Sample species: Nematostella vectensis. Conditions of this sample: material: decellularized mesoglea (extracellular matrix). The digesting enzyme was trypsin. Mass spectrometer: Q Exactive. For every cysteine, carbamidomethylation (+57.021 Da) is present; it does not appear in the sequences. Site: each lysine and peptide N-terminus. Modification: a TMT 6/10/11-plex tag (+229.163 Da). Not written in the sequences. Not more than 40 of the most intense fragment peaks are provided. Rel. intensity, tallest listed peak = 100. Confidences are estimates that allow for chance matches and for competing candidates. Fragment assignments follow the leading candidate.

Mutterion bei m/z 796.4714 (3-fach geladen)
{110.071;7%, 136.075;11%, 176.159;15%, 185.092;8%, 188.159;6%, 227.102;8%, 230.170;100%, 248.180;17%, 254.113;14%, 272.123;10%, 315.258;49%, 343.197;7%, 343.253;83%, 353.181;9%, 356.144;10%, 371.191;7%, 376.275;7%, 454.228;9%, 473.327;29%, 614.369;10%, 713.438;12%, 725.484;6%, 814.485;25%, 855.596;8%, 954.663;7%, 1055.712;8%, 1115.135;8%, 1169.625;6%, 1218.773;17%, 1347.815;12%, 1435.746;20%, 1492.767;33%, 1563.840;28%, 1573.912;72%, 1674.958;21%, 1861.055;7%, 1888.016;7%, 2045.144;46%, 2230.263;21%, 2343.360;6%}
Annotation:
| m/z | ion |
|---|---|
| 136.075 | Y immonium |
| 185.092 | internal PS |
| 227.102 | internal PE |
| 230.170 | whole tag |
| 254.113 | internal PSS-H2O |
| 272.123 | internal PSS |
| 315.258 | a1 |
| 343.253 | b1 |
| 356.144 | internal PEE |
| 371.191 | internal PSSV |
| 376.275 | y1 |
| 473.327 | y2 |
| 614.369 | b4 |
| 713.438 | b5 |
| 725.484 | y4-NH3 |
| 814.485 | b6 |
| 855.596 | y5 |
| 954.663 | y6 |
| 1055.712 | y7 |
| 1169.625 | b9 |
| 1218.773 | y8 |
| 1347.815 | y9 |
| 1573.912 | y11 |
| 1674.958 | y12 |
| 1861.055 | y14 |
| 2045.144 | y16 |
Top candidate: LPSSVTPEEYTVILRPK, 99%
Mods: only the fixed ones
Elemental formula: C104[13C]8H185N23[15N]2O31
Intensity explained: 75%
Bond coverage: 12 of 16
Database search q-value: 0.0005
Protein match: Aminopeptidase (NEMVEDRAFT_v1g102784, A7S394)
Protein positions: 12-28
Organism: Nematostella vectensis